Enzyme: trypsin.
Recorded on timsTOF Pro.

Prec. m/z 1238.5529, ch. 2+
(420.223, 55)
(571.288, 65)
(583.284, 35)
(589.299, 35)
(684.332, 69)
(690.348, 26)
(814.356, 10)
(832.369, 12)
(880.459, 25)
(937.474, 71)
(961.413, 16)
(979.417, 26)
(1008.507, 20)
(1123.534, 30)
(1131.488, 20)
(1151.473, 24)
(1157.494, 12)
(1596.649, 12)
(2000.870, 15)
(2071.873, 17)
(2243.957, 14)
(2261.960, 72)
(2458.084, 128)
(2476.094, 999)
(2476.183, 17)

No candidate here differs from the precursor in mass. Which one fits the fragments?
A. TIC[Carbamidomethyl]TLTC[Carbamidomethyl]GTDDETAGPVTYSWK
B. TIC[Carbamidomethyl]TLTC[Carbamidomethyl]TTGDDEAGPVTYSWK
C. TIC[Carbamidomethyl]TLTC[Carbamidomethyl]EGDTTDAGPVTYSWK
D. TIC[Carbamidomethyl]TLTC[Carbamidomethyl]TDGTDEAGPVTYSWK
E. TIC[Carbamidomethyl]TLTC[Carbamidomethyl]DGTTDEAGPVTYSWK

Option C.

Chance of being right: 99%
Marked peaks:
2476.094  p
2261.960  y20
937.474  y8
684.332  y5
571.288  b5-H2O
420.223  y3
589.299  b5
583.284  y4
1123.534  y10
979.417  b8
690.348  b6
880.459  y7
1151.473  b10
1131.488  y20 2+
1008.507  y9
961.413  b8-H2O
2000.870  y18
2243.957  y20-H2O
832.369  b7-H2O
1596.649  b15